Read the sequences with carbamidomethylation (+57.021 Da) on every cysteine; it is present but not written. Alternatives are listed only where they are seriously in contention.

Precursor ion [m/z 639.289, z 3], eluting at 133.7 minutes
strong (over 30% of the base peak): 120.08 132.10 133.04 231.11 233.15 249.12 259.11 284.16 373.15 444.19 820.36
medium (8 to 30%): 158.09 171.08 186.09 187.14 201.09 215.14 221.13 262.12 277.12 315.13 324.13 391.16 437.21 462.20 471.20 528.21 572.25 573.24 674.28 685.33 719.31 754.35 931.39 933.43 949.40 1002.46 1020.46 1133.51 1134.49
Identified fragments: {"373.15": "b3-H2O", "249.12": "a2", "132.10": "y1", "120.08": "immonium F", "233.15": "y2", "133.04": "immonium C(cam)", "444.19": "b4-H2O", "259.11": "b2-H2O", "186.09": "int(NA)", "277.12": "b2", "158.09": "int(NA-CO)", "215.14": "y2-H2O", "315.13": "int(NAE)", "471.20": "int(FHAD)", "324.13": "int(HAD)", "391.16": "b3", "262.12": "int(FN)", "754.35": "y13-H2O++", "462.20": "b4", "437.21": "int(HADI)", "674.28": "b6-H2O", "201.09": "int(AE)"}
Best match: EFNAETFTFHADICTL [fairly high]
Chemical formula: C86H122N20O28S; Calculated monoisotopic mass: 1914.8458 Da; Explained intensity: 67%; Cleavages seen: 5 of 15; Taxon: Homo sapiens; Measured neutral mass: 1914.845 Da; Order not fixed by the main ion series: E1-F2, E5-C14

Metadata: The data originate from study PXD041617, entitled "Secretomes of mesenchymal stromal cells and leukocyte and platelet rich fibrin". The sample is from Homo sapiens. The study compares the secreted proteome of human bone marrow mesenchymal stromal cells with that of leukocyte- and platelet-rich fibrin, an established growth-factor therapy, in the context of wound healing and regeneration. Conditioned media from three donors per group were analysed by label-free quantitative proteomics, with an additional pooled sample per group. Sample conditions: material: L-PRF conditioned medium; extract: conditioned medium, 3 kDa ultrafiltration. Enzyme: trypsin. Instrument: LTQ Orbitrap Elite; fragmentation: HCD.